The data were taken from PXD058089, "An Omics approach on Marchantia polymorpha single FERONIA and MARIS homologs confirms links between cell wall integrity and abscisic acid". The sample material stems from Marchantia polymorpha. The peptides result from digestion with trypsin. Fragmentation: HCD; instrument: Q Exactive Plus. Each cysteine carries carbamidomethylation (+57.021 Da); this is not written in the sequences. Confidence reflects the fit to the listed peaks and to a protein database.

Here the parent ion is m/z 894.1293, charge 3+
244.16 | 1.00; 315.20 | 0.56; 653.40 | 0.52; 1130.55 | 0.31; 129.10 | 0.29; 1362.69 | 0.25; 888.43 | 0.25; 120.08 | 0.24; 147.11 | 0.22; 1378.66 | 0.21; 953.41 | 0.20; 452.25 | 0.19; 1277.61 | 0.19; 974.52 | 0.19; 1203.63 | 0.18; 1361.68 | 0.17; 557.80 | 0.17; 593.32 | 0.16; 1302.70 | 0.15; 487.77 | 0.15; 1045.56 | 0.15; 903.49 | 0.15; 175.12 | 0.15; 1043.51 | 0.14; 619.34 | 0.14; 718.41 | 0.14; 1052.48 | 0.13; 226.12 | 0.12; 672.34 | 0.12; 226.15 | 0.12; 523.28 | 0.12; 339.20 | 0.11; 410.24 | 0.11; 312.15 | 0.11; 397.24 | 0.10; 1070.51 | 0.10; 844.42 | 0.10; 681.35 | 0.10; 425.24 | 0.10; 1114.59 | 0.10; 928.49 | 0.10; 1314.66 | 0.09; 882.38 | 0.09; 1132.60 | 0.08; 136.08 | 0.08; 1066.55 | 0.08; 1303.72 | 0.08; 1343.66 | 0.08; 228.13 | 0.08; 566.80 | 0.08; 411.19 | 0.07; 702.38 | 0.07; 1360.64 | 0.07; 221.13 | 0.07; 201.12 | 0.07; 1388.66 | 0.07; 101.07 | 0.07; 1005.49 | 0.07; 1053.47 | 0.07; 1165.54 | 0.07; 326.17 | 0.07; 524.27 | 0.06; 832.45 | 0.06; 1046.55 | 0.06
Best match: KYDLVVNAAASAVTFSDM(ox)QPQLAPK - 0.99
Chemical formula: C119H190N30O38S | Calculated monoisotopic mass: 2679.3578 Da | Precursor mass error: +3.1 ppm | Explained intensity: 70% | Precursor neutral mass: 2679.366 Da
Ions assigned:
244.16 | 1.00 <y2>; 315.20 | 0.56 <y3>; 653.40 | 0.52 <y6>; 1130.55 | 0.31 <y10>; 129.10 | 0.29 <y1-H2O>; 1362.69 | 0.25 <unassigned>; 888.43 | 0.25 <unassigned>; 120.08 | 0.24 <Imm-F>; 147.11 | 0.22 <y1>; 1378.66 | 0.21 <y12>; 953.41 | 0.20 <unassigned>; 452.25 | 0.19 <b8²⁺>; 1277.61 | 0.19 <y11>; 974.52 | 0.19 <b9>; 1203.63 | 0.18 <b12>; 1361.68 | 0.17 <unassigned>; 557.80 | 0.17 <b11-H2O²⁺>; 593.32 | 0.16 <b12-H2O²⁺>; 1302.70 | 0.15 <b13>; 487.77 | 0.15 <b9²⁺>; 1045.56 | 0.15 <b10>; 903.49 | 0.15 <b8>; 175.12 | 0.15 <unassigned>; 1043.51 | 0.14 <y9>; 619.34 | 0.14 <b5>; 718.41 | 0.14 <b6>; 1052.48 | 0.13 <unassigned>; 226.12 | 0.12 <internal QP>; 672.34 | 0.12 <unassigned>; 226.15 | 0.12 <y2-H2O>; 523.28 | 0.12 <b10²⁺>; 339.20 | 0.11 <internal PQL>; 410.24 | 0.11 <unassigned>; 312.15 | 0.11 <unassigned>; 397.24 | 0.10 <unassigned>; 1070.51 | 0.10 <unassigned>; 844.42 | 0.10 <unassigned>; 681.35 | 0.10 <unassigned>; 425.24 | 0.10 <unassigned>; 1114.59 | 0.10 <b11-H2O>; 928.49 | 0.10 <y8>; 1314.66 | 0.09 <y12-CH4SO>; 882.38 | 0.09 <unassigned>; 1132.60 | 0.08 <b11>; 136.08 | 0.08 <Imm-Y>; 1066.55 | 0.08 <y10-CH4SO>; 1303.72 | 0.08 <unassigned>; 1343.66 | 0.08 <unassigned>; 228.13 | 0.08 <unassigned>; 566.80 | 0.08 <b11²⁺>; 411.19 | 0.07 <unassigned>; 702.38 | 0.07 <b14²⁺>; 1360.64 | 0.07 <unassigned>; 221.13 | 0.07 <unassigned>; 201.12 | 0.07 <internal VT>; 1388.66 | 0.07 <unassigned>; 101.07 | 0.07 <Imm-Q>; 1005.49 | 0.07 <b19-H2O²⁺>; 1053.47 | 0.07 <unassigned>; 1165.54 | 0.07 <unassigned>; 326.17 | 0.07 <unassigned>; 524.27 | 0.06 <unassigned>; 832.45 | 0.06 <b7>; 1046.55 | 0.06 <unassigned>